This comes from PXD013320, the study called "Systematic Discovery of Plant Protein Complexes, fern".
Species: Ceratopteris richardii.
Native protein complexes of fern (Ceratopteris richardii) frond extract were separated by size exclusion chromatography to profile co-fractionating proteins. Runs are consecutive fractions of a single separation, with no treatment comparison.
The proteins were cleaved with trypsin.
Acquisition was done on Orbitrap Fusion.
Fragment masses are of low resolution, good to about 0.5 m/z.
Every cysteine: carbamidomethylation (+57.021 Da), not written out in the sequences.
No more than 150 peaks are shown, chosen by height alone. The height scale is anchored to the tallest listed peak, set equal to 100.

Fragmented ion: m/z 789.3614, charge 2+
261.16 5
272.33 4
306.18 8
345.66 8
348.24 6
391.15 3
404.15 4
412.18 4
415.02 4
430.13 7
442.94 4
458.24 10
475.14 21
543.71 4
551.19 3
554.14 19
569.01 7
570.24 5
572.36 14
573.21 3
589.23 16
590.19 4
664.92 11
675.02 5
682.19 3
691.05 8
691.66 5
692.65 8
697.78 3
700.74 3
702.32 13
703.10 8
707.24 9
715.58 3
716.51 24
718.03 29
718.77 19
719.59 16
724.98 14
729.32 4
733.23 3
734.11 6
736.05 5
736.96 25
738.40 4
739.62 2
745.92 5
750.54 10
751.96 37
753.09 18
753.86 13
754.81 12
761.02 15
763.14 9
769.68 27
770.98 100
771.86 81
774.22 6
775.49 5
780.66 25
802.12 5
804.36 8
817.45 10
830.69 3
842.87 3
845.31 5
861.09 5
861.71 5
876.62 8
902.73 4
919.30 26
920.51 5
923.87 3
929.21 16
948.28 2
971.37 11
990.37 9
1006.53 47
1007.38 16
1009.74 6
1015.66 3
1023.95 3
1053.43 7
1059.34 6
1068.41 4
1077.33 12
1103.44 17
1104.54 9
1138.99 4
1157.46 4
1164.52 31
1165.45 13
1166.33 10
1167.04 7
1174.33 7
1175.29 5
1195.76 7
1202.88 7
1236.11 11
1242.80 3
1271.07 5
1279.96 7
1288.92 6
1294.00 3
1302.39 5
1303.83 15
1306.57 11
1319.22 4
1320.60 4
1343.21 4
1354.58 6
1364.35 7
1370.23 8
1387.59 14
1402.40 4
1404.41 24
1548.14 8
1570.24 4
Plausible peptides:
1. AAEAASASDSQNAQTR - 0.99
Chemical formula: C60H100N22O28; Bond coverage: 9 of 15; Observed mass: 1576.708 Da; Residues whose order the peaks leave open: A1-E3, S10-Q11, Q14-R16
Peak labels: 404.15 (y3); 458.24 (y4-NH3); 475.14 (y4); 554.14 (b7-H2O); 572.36 (b7 or y5-NH3); 589.23 (y5); 590.19 (y5 isotope); 774.22 (b9); 780.66 (precursor-H2O++); 804.36 (y7); 919.30 (y8); 971.37 (b11-H2O); 1006.53 (y9); 1007.38 (y9 isotope); 1077.33 (y10); 1103.44 (b12); 1104.54 (b12 isotope); 1157.46 (b13-NH3); 1164.52 (y11); 1165.45 (y11 isotope); 1174.33 (b13); 1175.29 (b13 isotope); 1306.57 (y13)